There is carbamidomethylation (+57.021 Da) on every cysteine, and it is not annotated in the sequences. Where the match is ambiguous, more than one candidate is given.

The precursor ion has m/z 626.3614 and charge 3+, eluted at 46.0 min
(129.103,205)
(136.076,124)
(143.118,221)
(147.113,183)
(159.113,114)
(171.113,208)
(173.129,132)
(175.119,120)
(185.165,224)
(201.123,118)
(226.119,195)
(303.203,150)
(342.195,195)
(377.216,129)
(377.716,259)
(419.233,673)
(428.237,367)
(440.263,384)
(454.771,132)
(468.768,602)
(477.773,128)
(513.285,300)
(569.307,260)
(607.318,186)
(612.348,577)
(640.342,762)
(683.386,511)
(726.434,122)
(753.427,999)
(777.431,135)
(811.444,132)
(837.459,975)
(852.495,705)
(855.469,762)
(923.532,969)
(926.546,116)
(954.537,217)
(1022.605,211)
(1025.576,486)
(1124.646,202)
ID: none found
Measured neutral mass: 1876.062 Da

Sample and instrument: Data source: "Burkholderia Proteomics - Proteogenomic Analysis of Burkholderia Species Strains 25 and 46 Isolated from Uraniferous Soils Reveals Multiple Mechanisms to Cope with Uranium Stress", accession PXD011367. organism=Burkholderia sp. H5.7(2011). The digestion used trypsin. Instrument used: Q Exactive.